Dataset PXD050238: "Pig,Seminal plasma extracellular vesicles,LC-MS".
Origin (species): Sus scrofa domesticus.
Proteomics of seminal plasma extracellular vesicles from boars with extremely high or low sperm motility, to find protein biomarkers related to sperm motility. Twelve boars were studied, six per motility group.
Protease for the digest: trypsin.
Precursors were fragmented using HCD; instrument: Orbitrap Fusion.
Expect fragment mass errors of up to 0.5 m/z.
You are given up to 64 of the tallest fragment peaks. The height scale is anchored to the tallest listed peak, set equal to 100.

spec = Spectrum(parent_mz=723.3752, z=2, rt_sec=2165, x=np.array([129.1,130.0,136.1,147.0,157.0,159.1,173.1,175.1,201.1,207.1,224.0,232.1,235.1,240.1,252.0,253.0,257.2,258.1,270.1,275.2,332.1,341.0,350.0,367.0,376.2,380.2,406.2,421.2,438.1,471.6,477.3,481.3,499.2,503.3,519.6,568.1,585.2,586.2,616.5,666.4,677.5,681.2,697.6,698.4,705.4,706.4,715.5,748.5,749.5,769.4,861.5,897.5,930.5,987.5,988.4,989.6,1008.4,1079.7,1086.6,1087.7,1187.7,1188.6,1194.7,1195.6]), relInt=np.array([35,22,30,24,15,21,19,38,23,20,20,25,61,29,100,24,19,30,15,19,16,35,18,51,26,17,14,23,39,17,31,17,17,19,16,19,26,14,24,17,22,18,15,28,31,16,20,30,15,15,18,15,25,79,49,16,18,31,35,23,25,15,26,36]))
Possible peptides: {"NHN[+0.9840]AFLASLTTQK": 0.99}
Formula: C63H100N18O21; Precursor mass error: +3.3 ppm; Explained intensity: 46%; Cleavages seen: 11 of 12; Order not shown by the fragments: S8-L9
Annotation:
y1: 147.0
y2: 275.2
y3: 376.2
y4: 477.3
y6: 677.5
y7: 748.5
y8: 861.5
y9: 1008.4
y10: 1079.7
y11: 1194.7
y12^2+: 666.4
b2: 252.0
b3: 367.0
b4: 438.1
b5: 585.2
b6: 698.4
b7: 769.4
y1-H2O: 129.1
y2-H2O: 257.2
y2-NH3: 258.1
b2-NH3: 235.1
b3-NH3: 350.0
b4-NH3: 421.2
b5-NH3: 568.1
a2: 224.0
y7 isotope: 749.5